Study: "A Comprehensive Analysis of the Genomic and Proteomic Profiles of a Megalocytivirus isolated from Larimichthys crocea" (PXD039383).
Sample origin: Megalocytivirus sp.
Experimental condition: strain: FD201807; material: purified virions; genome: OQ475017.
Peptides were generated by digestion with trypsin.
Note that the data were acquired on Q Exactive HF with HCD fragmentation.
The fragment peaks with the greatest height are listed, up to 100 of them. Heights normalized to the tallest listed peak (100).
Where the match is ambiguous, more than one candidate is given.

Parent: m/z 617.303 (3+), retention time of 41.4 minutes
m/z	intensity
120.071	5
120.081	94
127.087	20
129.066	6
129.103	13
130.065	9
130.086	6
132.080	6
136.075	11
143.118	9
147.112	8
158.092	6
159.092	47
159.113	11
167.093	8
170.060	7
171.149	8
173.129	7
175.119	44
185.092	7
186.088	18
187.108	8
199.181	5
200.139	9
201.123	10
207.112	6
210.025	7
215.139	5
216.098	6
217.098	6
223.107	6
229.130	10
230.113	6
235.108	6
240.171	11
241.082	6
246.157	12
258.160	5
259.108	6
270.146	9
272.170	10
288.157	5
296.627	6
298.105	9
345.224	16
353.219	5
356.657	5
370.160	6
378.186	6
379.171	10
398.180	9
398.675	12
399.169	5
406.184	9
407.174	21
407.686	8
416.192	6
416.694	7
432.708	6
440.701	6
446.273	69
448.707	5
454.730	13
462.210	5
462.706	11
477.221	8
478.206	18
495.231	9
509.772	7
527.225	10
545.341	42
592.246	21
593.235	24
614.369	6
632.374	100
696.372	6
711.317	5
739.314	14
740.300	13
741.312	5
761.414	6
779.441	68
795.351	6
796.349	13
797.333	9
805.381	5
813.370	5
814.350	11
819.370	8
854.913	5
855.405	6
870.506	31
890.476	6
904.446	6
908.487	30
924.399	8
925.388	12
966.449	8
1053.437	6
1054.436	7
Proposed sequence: QTGHAN[Deamidated]FGQEFSVTVAR
Conf.: high
Formula: C80H120N24O27
Monoisotopic mass: 1848.8755 Da
Backbone bonds with an ion: 12 of 16
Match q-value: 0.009
Precursor neutral mass: 1848.887 Da
Peaks accounted for: {"175.12": "y1 +R", "246.16": "y2 +A", "345.22": "y3 +V", "446.27": "y4 +T", "545.34": "y5 +V", "632.37": "y6 +S", "779.44": "y7 +F", "908.49": "y8 +E", "230.11": "b2 +QT", "495.23": "b5 +GHA", "379.17": "b7(2+) +N[Deamidated]F", "814.35": "b8 +G", "158.09": "y1-17", "229.13": "y2-17", "614.37": "y6-18", "890.48": "y8-18", "509.77": "y9-18(2+)", "406.18": "b4-18", "477.22": "b5-18", "478.21": "b5-17", "592.25": "b6-18", "593.24": "b6-17", "296.63": "b6-18(2+)", "739.31": "b7-18", "740.30": "b7-17", "370.16": "b7-18(2+)", "398.68": "b8-18(2+)", "399.17": "b8-17(2+)", "924.40": "b9-18", "925.39": "b9-17", "462.71": "b9-18(2+)", "1053.44": "b10-18", "1054.44": "b10-17", "527.23": "b10-18(2+)", "159.11": "int(SV-28)", "173.13": "int(VT-28)", "186.09": "int(GQ)", "187.11": "int(SV)", "201.12": "int(VT)", "207.11": "int(FS-28)", "217.10": "int(FS-18)", "235.11": "int(FS)", "270.15": "int(SVT-18)", "288.16": "int(SVT)", "120.08": "F immonium"}